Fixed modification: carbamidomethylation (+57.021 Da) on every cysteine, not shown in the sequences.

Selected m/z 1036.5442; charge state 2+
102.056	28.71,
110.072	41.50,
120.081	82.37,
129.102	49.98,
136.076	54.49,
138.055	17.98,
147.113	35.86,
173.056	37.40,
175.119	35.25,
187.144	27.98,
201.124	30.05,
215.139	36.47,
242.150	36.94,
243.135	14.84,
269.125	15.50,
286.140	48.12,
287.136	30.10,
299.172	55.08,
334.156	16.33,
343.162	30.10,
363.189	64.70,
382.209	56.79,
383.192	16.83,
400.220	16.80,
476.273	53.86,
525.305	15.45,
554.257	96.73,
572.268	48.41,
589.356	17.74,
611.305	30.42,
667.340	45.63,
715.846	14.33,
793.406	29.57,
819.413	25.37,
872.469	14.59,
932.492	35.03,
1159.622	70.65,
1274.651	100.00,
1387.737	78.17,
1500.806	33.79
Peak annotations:
- y1, 147.113
- y3, 363.189
- y4, 476.273
- y5, 589.356
- y7, 819.413
- y8, 932.492
- y11, 1159.622
- y12, 1274.651
- y13, 1387.737
- y14, 1500.806
- b1, 173.056
- b2, 286.140
- b3, 343.162
- b5, 572.268
- y1-H2O, 129.102
- b5-H2O, 554.257
- b6-H2O, 667.340
- internal-TL-CO, 187.144
- internal-IS, 201.124
- internal-TL, 215.139
- internal-GQT-H2O, 269.125
- internal-GQT, 287.136
- internal-LGQ, 299.172
- internal-LGQT, 400.220
- immonium E, 102.056
Suggested sequence: (+43.01)-ELGQTLIDGGILDDIISEK
Reliability: near certain
Formula: C89H150N22O34
Calculated mass: 2071.0685 Da
Precursor error: +2.6 ppm
Cleavages seen: 13 of 18
Protein match: Utrophin (UTRN, P46939)
Location: 1292-1310
Species: Homo sapiens
Measured neutral mass: 2071.074 Da
Residues whose order the peaks leave open: Q4-T5, G9-I11, S17-E18

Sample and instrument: Sample: Homo sapiens. Sample conditions: material: kidney tissue; method: LC-MS/MS, Q Exactive HF. The digest was prepared with trypsin. MS/MS fragmentation: HCD.